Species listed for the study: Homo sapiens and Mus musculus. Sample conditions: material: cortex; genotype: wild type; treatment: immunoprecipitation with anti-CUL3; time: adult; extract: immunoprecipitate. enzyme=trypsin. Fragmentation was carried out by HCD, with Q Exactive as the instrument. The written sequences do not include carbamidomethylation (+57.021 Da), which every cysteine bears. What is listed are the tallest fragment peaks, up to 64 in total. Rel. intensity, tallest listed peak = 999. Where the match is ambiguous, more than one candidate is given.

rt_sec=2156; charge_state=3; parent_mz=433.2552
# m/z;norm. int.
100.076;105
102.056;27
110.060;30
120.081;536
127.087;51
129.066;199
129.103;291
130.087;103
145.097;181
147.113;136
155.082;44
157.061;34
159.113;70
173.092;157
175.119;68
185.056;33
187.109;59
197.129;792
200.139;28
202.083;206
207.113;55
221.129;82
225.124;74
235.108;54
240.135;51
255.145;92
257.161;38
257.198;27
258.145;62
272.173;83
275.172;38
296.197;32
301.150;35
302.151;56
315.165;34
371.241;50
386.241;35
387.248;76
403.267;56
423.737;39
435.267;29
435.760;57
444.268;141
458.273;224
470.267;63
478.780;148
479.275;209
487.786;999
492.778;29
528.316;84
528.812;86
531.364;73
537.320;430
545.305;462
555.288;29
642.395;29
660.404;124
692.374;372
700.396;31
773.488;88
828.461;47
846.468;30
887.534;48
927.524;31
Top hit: [-17.0265]-QIVSNLEKKQK, about even; or [-17.0265]-QLVSNLEKKQK, about even
The I/L forms fit the peaks equally well.
Observed mass: 1296.744 Da
Annotation for the first candidate: 487.786 (y8 2+), 197.129 (a2), 537.320 (y9 2+), 129.103 (y1-H2O), 479.275 (y8-NH3 2+), 202.083 (int SN), 478.780 (y8-H2O 2+), 444.268 (y7 2+), 147.113 (y1), 660.404 (y5), 130.087 (y1-NH3), 773.488 (y6), 528.812 (y9-NH3 2+), 528.316 (y9-H2O 2+), 387.248 (y6 2+), 225.124 (b2), 531.364 (y4), 159.113 (int VS-CO), 258.145 (y2-NH3), 187.109 (int VS), 435.760 (y7-NH3 2+), 403.267 (y3), 207.113 (b2-H2O), 887.534 (y7), 257.161 (y2-H2O), 275.172 (y2), 301.150 (int VSN), 386.241 (y3-NH3), 315.165 (int SNL), 296.197 (a3), 435.267 (y7-H2O 2+), 642.395 (y5-H2O), 102.056 (E immonium), 257.198 (int KK)
Another precursor seems to contribute: ATFSSVPR, charge 2, m/z 432.73; its peaks: 173.092 (b2), 175.119 (y1), 272.173 (y2), 371.241 (y3), 458.273 (y4), 545.305 (y5), 692.374 (y6)